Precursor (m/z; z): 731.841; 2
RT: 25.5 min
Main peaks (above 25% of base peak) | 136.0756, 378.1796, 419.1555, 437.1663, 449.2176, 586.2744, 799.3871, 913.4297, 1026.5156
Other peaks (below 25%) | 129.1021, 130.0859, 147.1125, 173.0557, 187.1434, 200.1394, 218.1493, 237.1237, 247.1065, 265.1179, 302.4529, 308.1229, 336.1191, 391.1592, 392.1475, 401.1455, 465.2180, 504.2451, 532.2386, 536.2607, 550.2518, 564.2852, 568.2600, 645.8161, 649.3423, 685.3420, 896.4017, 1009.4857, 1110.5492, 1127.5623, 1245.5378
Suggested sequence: GDYTLNNVHAC(+57.02)AK
ID confidence: high
Modifications: carbamidomethylation on C11
Formula: C61H95N19O21S
Calculated mass: 1461.6671 Da
Taxon: Homo sapiens
Annotated peaks: 129.1021 -> y1-H2O | 130.0859 -> y1-NH3 | 136.0756 -> imm Y | 147.1125 -> y1 | 173.0557 -> b2 | 200.1394 -> y2-H2O | 218.1493 -> y2 | 237.1237 -> internal YT-CO | 247.1065 -> internal YT-H2O | 265.1179 -> internal YT | 308.1229 -> a3 | 336.1191 -> b3 | 378.1796 -> y3 | 419.1555 -> b4-H2O | 437.1663 -> b4 | 449.2176 -> y4 | 465.2180 -> internal NNVH | 532.2386 -> b5-H2O | 550.2518 -> b5 | 564.2852 -> y10^2 | 586.2744 -> y5 | 645.8161 -> y11^2 | 685.3420 -> y6 | 799.3871 -> y7 | 896.4017 -> y8-NH3 | 913.4297 -> y8 | 1009.4857 -> y9-NH3 | 1026.5156 -> y9 | 1127.5623 -> y10 | 1245.5378 -> b11

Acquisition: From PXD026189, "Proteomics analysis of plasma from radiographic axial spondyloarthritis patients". Sample organism: Homo sapiens. Recorded for this sample: material: depleted plasma; treatment: adalimumab; clinical group: axial spondyloarthritis, non-responder. Proteolysis: trypsin. The peptides were measured on Q Exactive HF.